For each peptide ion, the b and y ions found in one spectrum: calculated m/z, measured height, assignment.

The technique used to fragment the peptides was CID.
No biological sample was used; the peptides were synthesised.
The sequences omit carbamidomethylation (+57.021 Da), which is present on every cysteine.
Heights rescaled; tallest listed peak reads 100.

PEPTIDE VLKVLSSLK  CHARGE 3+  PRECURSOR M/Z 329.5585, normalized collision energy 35
<peaks>
147.113 (2) (y1)
171.131 (1) (b3(2+))
174.118 (1) (y3(2+))
213.160 (14) (b2)
217.634 (4) (y4(2+))
220.665 (1) (b4(2+))
260.197 (2) (y2)
274.176 (3) (y5(2+))
277.207 (12) (b5(2+))
320.723 (4) (b6(2+))
323.710 (40) (y6(2+))
341.255 (2) (b3)
347.229 (9) (y3)
364.239 (1) (b7(2+))
387.758 (71) (y7(2+))
420.781 (1) (b8(2+))
434.261 (28) (y4)
440.323 (2) (b4)
444.300 (100) (y8(2+))
547.345 (3) (y5)
553.407 (2) (b5)
640.439 (1) (b6)
646.413 (6) (y6)
727.471 (1) (b7)
774.508 (1) (y7)
</peaks>

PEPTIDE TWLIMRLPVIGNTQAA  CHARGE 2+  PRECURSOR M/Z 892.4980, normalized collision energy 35
<peaks>
288.134 (1) (b2)
289.151 (1) (y3)
390.198 (2) (y4)
401.218 (3) (b3)
504.241 (2) (y5)
506.294 (1) (b8(2+))
514.302 (4) (b4)
561.263 (10) (y6)
570.330 (1) (y11(2+))
612.370 (1) (b10(2+))
635.850 (1) (y12(2+))
645.343 (3) (b5)
674.347 (19) (y7)
692.392 (2) (y13(2+))
697.902 (2) (b12(2+))
748.426 (8) (b13(2+))
748.935 (8) (y14(2+))
773.415 (24) (y8)
801.444 (9) (b6)
812.456 (19) (b14(2+))
841.974 (3) (y15(2+))
847.974 (100) (b15(2+))
870.468 (37) (y9)
914.528 (36) (b7)
983.552 (7) (y10)
1011.581 (19) (b8)
1110.649 (29) (b9)
1139.653 (4) (y11)
1223.733 (44) (b10)
1270.694 (4) (y12)
1280.755 (4) (b11)
1383.778 (2) (y13)
1394.798 (4) (b12)
1495.845 (2) (b13)
1496.862 (2) (y14)
</peaks>

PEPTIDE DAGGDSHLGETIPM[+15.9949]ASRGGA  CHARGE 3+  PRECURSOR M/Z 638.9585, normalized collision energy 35
<peaks>
187.071 (1) (b2)
204.098 (1) (y3)
224.119 (1) (y5(2+))
244.093 (1) (b3)
259.638 (1) (y6(2+))
301.114 (1) (b4)
320.620 (1) (b7(2+))
333.155 (1) (y7(2+))
360.199 (1) (y4)
377.162 (1) (b8(2+))
381.682 (100) (y8(2+))
416.141 (1) (b5)
438.224 (2) (y9(2+))
447.231 (3) (y5)
470.194 (1) (b10(2+))
488.748 (1) (y10(2+))
503.173 (1) (b6)
518.268 (6) (y6)
520.718 (10) (b11(2+))
553.269 (1) (y11(2+))
577.260 (46) (b12(2+))
581.780 (3) (y12(2+))
625.786 (2) (b13(2+))
665.304 (4) (y7)
699.304 (2) (b14(2+))
706.851 (1) (y14(2+))
734.822 (3) (b15(2+))
750.367 (1) (y15(2+))
753.316 (1) (b8)
762.356 (82) (y8)
778.338 (2) (b16(2+))
810.338 (1) (b9)
836.391 (1) (y17(2+))
856.389 (12) (b17(2+))
864.902 (8) (y18(2+))
875.440 (1) (y9)
884.900 (2) (b18(2+))
900.421 (1) (y19(2+))
913.410 (2) (b19(2+))
939.380 (2) (b10)
976.488 (1) (y10)
1040.428 (9) (b11)
1105.531 (1) (y11)
1153.512 (28) (b12)
1162.552 (1) (y12)
1275.636 (1) (y13)
1468.637 (1) (b15)
</peaks>

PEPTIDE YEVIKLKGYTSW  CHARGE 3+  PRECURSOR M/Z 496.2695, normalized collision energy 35
<peaks>
205.097 (56) (y1)
292.129 (15) (y2)
293.113 (74) (b2)
317.184 (1) (b5(2+))
371.182 (1) (y6(2+))
373.726 (1) (b6(2+))
392.182 (24) (b3)
393.177 (9) (y3)
427.724 (2) (y7(2+))
437.773 (3) (b7(2+))
466.284 (2) (b8(2+))
505.266 (9) (b4)
547.816 (2) (b9(2+))
548.313 (20) (y9(2+))
556.240 (1) (y4)
597.848 (97) (y10(2+))
598.340 (84) (b10(2+))
613.262 (2) (y5)
633.361 (28) (b5)
641.856 (100) (b11(2+))
662.369 (27) (y11(2+))
741.357 (1) (y6)
746.445 (4) (b6)
854.441 (2) (y7)
874.540 (2) (b7)
982.536 (1) (y8)
1094.625 (1) (b9)
1095.620 (1) (y9)
</peaks>

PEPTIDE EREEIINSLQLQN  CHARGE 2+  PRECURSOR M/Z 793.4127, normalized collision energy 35
<peaks>
261.119 (12) (y2)
286.151 (2) (b2)
374.203 (20) (y3)
385.706 (1) (b6(2+))
415.194 (3) (b3)
486.243 (3) (b8(2+))
502.262 (28) (y4)
542.785 (3) (b9(2+))
544.236 (10) (b4)
606.815 (28) (b10(2+))
615.346 (13) (y5)
657.320 (53) (b5)
663.357 (36) (b11(2+))
702.378 (23) (y6)
727.386 (87) (b12(2+))
728.891 (9) (y12(2+))
770.404 (100) (b6)
816.421 (42) (y7)
884.447 (40) (b7)
929.505 (37) (y8)
971.479 (20) (b8)
1042.589 (7) (y9)
1084.563 (74) (b9)
1171.632 (4) (y10)
1212.622 (74) (b10)
1300.674 (3) (y11)
1325.706 (53) (b11)
1453.765 (2) (b12)
</peaks>

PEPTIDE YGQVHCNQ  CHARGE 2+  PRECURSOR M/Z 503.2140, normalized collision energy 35
<peaks>
147.076 (5) (y1)
221.092 (26) (b2)
261.119 (8) (y2)
293.143 (1) (b5(2+))
329.142 (10) (y5(2+))
349.151 (51) (b3)
373.158 (7) (b6(2+))
393.172 (37) (y6(2+))
421.150 (100) (y3)
421.682 (100) (y7(2+))
430.179 (43) (b7(2+))
448.219 (52) (b4)
558.209 (74) (y4)
585.278 (32) (b5)
657.277 (35) (y5)
745.309 (22) (b6)
785.336 (19) (y6)
842.357 (49) (y7)
859.352 (75) (b7)
</peaks>

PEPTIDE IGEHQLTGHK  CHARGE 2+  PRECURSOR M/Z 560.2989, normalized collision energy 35
<peaks>
171.113 (3) (b2)
278.166 (3) (y5(2+))
283.140 (2) (b5(2+))
284.172 (7) (y2)
300.155 (4) (b3)
339.682 (1) (b6(2+))
341.193 (20) (y3)
342.195 (3) (y6(2+))
390.206 (1) (b7(2+))
410.725 (84) (y7(2+))
437.214 (32) (b4)
442.241 (41) (y4)
475.246 (23) (y8(2+))
487.246 (60) (b9(2+))
503.757 (100) (y9(2+))
555.325 (19) (y5)
565.273 (10) (b5)
678.357 (36) (b6)
683.383 (51) (y6)
779.405 (25) (b7)
820.442 (36) (y7)
836.426 (14) (b8)
949.485 (4) (y8)
973.485 (51) (b9)
1006.506 (5) (y9)
</peaks>

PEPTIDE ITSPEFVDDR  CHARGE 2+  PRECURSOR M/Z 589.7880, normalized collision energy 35
<peaks>
175.119 (2) (y1)
215.139 (18) (b2)
290.146 (15) (y2)
302.171 (4) (b3)
326.158 (1) (y5(2+))
390.680 (1) (y6(2+))
399.224 (1) (b4)
405.173 (12) (y3)
439.206 (29) (y7(2+))
482.722 (97) (y8(2+))
504.241 (8) (y4)
528.266 (4) (b5)
533.246 (6) (y9(2+))
651.310 (16) (y5)
675.335 (6) (b6)
774.403 (5) (b7)
780.352 (3) (y6)
877.405 (74) (y7)
889.430 (13) (b8)
964.437 (100) (y8)
1004.457 (1) (b9)
1065.485 (8) (y9)
</peaks>